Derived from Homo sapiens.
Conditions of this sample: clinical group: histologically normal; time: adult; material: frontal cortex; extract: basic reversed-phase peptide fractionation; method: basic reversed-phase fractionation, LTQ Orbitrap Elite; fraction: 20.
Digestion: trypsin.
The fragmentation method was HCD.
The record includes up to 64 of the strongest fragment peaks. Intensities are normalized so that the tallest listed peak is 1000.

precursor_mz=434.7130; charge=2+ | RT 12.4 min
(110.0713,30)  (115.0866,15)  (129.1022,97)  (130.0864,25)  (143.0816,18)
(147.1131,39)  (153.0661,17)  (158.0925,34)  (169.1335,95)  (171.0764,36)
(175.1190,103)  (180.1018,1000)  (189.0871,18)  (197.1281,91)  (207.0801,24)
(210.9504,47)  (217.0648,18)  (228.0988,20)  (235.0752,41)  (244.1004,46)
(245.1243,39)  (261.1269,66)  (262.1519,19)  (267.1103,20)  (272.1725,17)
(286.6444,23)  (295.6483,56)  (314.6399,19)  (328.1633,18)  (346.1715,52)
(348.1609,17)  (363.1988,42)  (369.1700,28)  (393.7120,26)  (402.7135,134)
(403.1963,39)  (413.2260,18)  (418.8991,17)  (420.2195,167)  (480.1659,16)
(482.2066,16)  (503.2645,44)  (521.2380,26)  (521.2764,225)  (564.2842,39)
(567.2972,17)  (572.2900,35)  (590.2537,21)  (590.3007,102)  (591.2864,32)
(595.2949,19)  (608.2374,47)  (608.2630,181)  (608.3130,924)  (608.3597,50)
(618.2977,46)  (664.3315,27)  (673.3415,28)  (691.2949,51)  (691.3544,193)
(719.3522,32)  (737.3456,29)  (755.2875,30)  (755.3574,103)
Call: LM(+15.99)STGTSR
Confidence in the match: 99%
Modifications: oxidation on M2; Matched intensity: 19%; Bonds covered: 6 of 7; From protein: Coronin-2A (CORO2A, Q92828); Protein positions: 237-244; Species: Homo sapiens; Measured neutral mass: 867.411 Da; Order not fixed by the main ion series: L1-M2
Fragment ions:
(110.0713,30) [none]  (115.0866,15) [none]  (129.1022,97) [none]  (130.0864,25) [none]  (143.0816,18) [none]
(147.1131,39) [none]  (153.0661,17) [none]  (158.0925,34) [y1-NH3]  (169.1335,95) [none]  (171.0764,36) [none]
(175.1190,103) [y1]  (180.1018,1000) [none]  (189.0871,18) [none]  (197.1281,91) [b2-CH4SO]  (207.0801,24) [none]
(210.9504,47) [none]  (217.0648,18) [none]  (228.0988,20) [none]  (235.0752,41) [none]  (244.1004,46) [none]
(245.1243,39) [y2-NH3]  (261.1269,66) [b2]  (262.1519,19) [y2]  (267.1103,20) [none]  (272.1725,17) [none]
(286.6444,23) [none]  (295.6483,56) [y6-H2O²⁺]  (314.6399,19) [none]  (328.1633,18) [none]  (346.1715,52) [y3-NH3]
(348.1609,17) [b3]  (363.1988,42) [y3]  (369.1700,28) [y7-H2O²⁺]  (393.7120,26) [none]  (402.7135,134) [precursor-CH4SO²⁺]
(403.1963,39) [y4-NH3]  (413.2260,18) [none]  (418.8991,17) [none]  (420.2195,167) [y4]  (480.1659,16) [none]
(482.2066,16) [none]  (503.2645,44) [y5-H2O]  (521.2380,26) [none]  (521.2764,225) [none]  (564.2842,39) [none]
(567.2972,17) [none]  (572.2900,35) [none]  (590.2537,21) [none]  (590.3007,102) [none]  (591.2864,32) [none]
(595.2949,19) [none]  (608.2374,47) [none]  (608.2630,181) [none]  (608.3130,924) [none]  (608.3597,50) [none]
(618.2977,46) [none]  (664.3315,27) [none]  (673.3415,28) [none]  (691.2949,51) [none]  (691.3544,193) [none]
(719.3522,32) [none]  (737.3456,29) [none]  (755.2875,30) [none]  (755.3574,103) [none]